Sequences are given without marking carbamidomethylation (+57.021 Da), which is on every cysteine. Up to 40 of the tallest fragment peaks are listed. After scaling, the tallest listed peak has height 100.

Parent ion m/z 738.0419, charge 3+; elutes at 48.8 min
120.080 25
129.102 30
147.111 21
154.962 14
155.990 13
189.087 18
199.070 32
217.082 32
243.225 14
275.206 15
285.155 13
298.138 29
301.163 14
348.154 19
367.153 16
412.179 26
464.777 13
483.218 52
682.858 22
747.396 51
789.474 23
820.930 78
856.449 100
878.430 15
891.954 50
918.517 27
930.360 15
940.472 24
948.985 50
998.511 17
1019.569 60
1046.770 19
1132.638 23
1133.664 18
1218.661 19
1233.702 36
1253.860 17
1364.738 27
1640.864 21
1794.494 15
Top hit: ESVNAAFEMTLTEGSKLEKK (almost certain)
Formula: C95H158N24O34S | Error: -2.5 ppm | Organism: Homo sapiens
Assignments: immonium F 120.080 | y1-H2O 129.102 | y1 147.111 | a2 189.087 | b2-H2O 199.070 | b2 217.082 | y2 275.206 | int VNA 285.155 | b3-H2O 298.138 | int AFE 348.154 | b4-H2O 412.179 | b5-H2O 483.218 | y13++ 747.396 | y7 789.474 | y14++ 820.930 | y15++ 856.449 | y16++ 891.954 | y8 918.517 | y17-NH3++ 940.472 | y17++ 948.985 | y18++ 998.511 | y9 1019.569 | y10 1132.638 | y11 1233.702 | y12 1364.738 | y14 1640.864

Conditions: Organism: Homo sapiens. Digestion protease: trypsin. Which fragmentation method? HCD.